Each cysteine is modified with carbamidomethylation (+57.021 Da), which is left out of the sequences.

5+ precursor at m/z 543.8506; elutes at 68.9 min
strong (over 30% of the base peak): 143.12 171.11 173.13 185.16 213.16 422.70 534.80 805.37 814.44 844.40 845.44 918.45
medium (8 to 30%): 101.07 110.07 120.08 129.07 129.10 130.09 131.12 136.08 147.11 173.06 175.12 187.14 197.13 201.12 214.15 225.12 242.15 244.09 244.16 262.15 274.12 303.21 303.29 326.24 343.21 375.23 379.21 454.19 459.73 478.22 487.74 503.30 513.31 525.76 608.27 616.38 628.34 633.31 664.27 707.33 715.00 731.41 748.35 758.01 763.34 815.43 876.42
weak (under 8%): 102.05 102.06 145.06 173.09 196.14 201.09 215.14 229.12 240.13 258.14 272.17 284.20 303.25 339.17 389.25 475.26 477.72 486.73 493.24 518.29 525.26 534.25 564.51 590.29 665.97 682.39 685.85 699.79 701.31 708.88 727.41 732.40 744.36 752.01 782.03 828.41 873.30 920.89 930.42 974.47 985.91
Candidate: SLDGAEFSRPASVSEN[+0.9840]HDAGPDGDKR (confidence 0.80)
Observed mass: 2714.217 Da
Marked peaks: {"173.13": "a2", "303.21": "y2", "110.07": "H immonium", "175.12": "y1", "201.12": "b2", "758.01": "y21 3+", "715.00": "y20 3+", "120.08": "F immonium", "102.06": "E immonium", "475.26": "y4", "744.36": "y7", "665.97": "y19 3+", "590.29": "y5", "930.42": "y9", "699.79": "y13 2+", "534.25": "y10 2+"}

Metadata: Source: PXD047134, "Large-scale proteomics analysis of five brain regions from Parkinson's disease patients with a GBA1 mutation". Organism: Homo sapiens. Sample details: material: brain tissue; clinical group: idiopathic Parkinson's disease. Protein digestion was performed with trypsin. Acquisition: HCD on Q Exactive HF.